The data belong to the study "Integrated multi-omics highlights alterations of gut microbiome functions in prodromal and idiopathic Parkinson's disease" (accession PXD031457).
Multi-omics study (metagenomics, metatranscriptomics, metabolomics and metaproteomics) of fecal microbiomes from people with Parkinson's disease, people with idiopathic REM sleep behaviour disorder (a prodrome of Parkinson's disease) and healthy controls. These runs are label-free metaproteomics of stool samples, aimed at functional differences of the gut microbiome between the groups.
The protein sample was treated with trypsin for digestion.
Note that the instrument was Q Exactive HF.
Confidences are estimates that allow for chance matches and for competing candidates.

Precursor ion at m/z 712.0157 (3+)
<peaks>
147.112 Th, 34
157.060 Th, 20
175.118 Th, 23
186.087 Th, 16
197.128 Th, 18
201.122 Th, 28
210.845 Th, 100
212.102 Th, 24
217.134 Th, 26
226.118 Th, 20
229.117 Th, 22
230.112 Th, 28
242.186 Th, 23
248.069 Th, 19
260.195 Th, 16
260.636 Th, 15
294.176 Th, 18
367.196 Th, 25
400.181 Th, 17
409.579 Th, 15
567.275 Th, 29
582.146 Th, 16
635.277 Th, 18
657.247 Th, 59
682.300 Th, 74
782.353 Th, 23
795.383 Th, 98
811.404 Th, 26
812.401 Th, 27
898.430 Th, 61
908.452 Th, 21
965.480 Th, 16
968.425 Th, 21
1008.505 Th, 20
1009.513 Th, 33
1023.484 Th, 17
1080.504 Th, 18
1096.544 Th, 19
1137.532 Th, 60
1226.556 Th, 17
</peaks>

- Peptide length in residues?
  Residue count: 19.

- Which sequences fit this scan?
    IKPNDTNDVNDLLDAEGYK	99%

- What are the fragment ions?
  147.112 y1, 367.196 y3, 567.275 y5, 682.300 y6, 795.383 y7, 1023.484 y9, 1137.532 y10, 242.186 b2, 898.430 b8, 1226.556 b11, 657.247 internal PNDTND